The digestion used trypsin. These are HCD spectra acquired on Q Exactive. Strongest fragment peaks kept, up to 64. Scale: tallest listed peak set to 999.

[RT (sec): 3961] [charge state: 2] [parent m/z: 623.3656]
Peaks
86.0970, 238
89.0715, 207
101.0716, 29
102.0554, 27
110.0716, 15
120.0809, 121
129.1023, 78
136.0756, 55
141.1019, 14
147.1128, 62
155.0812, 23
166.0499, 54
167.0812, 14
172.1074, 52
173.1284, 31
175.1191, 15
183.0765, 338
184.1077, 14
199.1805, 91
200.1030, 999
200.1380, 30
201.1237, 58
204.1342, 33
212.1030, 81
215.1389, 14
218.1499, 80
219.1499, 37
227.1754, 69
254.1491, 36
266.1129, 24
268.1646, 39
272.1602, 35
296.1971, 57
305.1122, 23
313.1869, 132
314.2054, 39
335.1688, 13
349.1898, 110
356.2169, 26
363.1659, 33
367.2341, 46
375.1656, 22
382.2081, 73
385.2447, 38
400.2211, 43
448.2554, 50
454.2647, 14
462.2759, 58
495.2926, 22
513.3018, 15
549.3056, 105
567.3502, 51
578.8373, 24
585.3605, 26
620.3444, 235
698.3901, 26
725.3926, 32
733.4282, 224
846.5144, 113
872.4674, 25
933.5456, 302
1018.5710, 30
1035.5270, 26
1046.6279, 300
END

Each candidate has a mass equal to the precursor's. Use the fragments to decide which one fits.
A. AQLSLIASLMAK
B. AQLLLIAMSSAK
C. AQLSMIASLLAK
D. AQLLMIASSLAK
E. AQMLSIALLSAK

Option A, AQLSLIASLMAK.

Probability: 99%
Peaks accounted for:
mz,ion
200.1030,b2
183.0765,b2-NH3
933.5456,y9
1046.6279,y10
86.0970,imm(L/I)
620.3444,y6
733.4282,y7
313.1869,b3
846.5144,y8
349.1898,y3
549.3056,y5
199.1805,internal LI-CO
218.1499,y2
129.1023,y1-H2O
382.2081,b4-H2O
227.1754,internal LI
147.1128,y1
462.2759,y4
201.1237,y2-NH3
296.1971,internal LSL-H2O
172.1074,a2
400.2211,b4
314.2054,internal LSL
385.2447,internal SLIA
254.1491,internal IAS-H2O
272.1602,internal IAS
200.1380,y2-H2O
101.0716,imm(Q)
578.8373,y11-H2O 2+
495.2926,b5-H2O
513.3018,b5